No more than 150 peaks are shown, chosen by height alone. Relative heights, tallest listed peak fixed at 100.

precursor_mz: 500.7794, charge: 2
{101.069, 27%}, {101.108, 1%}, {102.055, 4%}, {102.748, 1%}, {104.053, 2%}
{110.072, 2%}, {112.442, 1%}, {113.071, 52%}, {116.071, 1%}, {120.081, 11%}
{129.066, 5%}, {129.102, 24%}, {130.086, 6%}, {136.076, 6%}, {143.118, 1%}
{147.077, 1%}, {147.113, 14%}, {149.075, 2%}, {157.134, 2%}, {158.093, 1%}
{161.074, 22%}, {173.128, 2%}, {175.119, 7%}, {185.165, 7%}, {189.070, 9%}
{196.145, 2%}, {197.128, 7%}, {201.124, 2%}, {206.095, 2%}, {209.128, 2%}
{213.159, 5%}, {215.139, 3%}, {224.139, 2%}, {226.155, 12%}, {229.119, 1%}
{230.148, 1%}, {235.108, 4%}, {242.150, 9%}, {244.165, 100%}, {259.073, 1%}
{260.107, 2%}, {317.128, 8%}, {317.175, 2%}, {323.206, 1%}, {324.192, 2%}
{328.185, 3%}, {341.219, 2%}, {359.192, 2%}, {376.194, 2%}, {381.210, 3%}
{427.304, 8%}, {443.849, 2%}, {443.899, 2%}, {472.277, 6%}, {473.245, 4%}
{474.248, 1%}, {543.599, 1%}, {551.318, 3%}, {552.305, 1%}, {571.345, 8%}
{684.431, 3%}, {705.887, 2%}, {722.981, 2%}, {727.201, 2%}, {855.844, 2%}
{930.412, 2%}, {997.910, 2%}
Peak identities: 147.113 y1 +K | 244.165 y2 +P | 359.192 y3 +D | 472.277 y4 +L | 571.345 y5 +V | 684.431 y6 +L | 189.070 b2 +GM | 317.128 b3 +Q | 129.102 y1-H2O | 130.086 y1-NH3 | 226.155 y2-H2O | 161.074 a2 | 185.165 LV-CO internal | 201.124 LD-CO internal | 213.159 LV internal | 229.119 LD internal | 242.150 QL internal | 260.107 MQ internal | 328.185 VLD internal | 341.219 QLV internal | 101.108 imm K | 104.053 imm M
Ranked matches:
#1 GMQLVLDPK, probability 99%
PTMs: none; Molecular formula: C44H77N11O13S; Error: +1.9 ppm; Share of listed intensity explained: 56%; Observed mass: 999.544 Da

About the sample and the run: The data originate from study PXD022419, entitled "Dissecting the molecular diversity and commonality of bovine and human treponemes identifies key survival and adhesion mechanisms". The sample: material: cell pellet. The protease here was trypsin. Spectra were acquired on Q Exactive.